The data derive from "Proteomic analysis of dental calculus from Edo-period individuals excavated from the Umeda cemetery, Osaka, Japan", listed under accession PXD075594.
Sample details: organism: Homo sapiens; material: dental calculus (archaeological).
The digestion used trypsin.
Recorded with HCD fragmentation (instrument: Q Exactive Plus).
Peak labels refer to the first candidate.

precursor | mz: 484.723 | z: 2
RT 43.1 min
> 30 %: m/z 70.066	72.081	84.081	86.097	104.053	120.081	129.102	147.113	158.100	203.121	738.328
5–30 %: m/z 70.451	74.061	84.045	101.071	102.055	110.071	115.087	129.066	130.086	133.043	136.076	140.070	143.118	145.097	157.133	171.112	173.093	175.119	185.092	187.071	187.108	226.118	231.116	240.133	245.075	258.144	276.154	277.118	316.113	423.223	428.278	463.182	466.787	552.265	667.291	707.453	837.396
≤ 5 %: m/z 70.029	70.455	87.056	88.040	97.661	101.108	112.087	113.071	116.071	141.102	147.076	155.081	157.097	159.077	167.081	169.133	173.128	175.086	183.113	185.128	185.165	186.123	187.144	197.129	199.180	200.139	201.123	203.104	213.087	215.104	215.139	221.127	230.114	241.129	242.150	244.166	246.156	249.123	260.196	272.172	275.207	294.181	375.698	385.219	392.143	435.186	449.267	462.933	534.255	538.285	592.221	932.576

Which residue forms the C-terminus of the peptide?
Lysine, written K.

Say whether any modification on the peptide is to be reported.
No, nothing to report.

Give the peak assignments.
- y1, 147.11
- y2, 276.15
- y3, 423.22
- y4, 552.27
- y5, 667.29
- y6, 738.33
- y7, 837.40
- b2, 231.12
- y1-H2O, 129.10
- y1-NH3, 130.09
- y2-H2O, 258.14
- y4-H2O, 534.26
- a2, 203.12
- int. ADE, 316.11
- int. DEF, 392.14
- int. ADEF, 463.18
- Imm-V, 72.08
- Imm-E-H2O, 84.05
- Imm-K-NH3, 84.08
- Imm-D, 88.04
- Imm-K, 101.11
- Imm-E, 102.06
- Imm-M, 104.05
- Imm-F, 120.08

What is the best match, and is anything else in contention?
{"MVADEFEK": "99%"}

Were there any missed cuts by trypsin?
It has none.

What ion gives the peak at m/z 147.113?
The signal at m/z 147.113 corresponds to y1, namely the last residue (K), charge 1+.